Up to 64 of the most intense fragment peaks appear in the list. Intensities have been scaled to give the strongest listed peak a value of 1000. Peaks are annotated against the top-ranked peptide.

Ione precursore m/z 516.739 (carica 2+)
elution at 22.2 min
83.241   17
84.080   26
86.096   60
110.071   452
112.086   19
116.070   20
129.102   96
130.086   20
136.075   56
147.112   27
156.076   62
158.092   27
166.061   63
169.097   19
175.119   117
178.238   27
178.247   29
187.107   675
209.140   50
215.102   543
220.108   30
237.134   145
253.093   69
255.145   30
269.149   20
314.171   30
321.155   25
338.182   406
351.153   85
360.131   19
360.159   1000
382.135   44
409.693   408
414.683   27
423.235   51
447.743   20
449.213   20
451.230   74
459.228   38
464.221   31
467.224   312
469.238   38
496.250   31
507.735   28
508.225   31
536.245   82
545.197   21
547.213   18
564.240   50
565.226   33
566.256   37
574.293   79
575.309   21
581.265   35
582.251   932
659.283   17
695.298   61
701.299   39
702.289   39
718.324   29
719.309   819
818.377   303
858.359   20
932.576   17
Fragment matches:
175.119,y1 +R
338.182,y2 +Y
467.224,y3 +E
582.251,y4 +N(deam)
719.309,y5 +H
360.159,y5²⁺
818.377,y6 +V
409.693,y6²⁺
459.228,y7²⁺ +V
215.102,b2 +DV
314.171,b3 +V
451.230,b4 +H
566.256,b5 +N(deam)
695.298,b6 +E
858.359,b7 +Y
158.092,y1-NH3
321.155,y2-NH3
449.213,y3-H2O
564.240,y4-H2O
565.226,y4-NH3
701.299,y5-H2O
702.289,y5-NH3
351.153,y5-H2O²⁺
187.107,a2
423.235,a4
507.735,p-H2O²⁺
508.225,p-NH3²⁺
209.140,VH-CO internal
237.134,VH internal
253.093,HN(deam) internal
382.135,HN(deam)E internal
545.197,HN(deam)EY internal
110.071,H immonium
112.086,R-NH3 immonium
136.075,Y immonium
Best match: DVVHN(deam)EYR
Certainty: secure, 99%
Modifications: deamidation on N5
Elemental formula: C44H65N13O16
Calculated monoisotopic mass: 1031.4672 Da
Intensity explained: 87%
Cleavages seen: 7 of 7
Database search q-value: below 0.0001
Residues the ladder does not order: none

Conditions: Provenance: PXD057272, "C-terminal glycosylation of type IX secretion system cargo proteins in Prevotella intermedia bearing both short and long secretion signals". organism=Prevotella intermedia ATCC 25611 = DSM 20706. Sample conditions: strain: ATCC 25611; medium: brain-heart infusion and tryptic soy broth with hemin, vitamin K and cysteine; time: 24 h growth. Cleaved with trypsin. The instrument was Orbitrap Fusion Lumos, and the fragmentation method was HCD.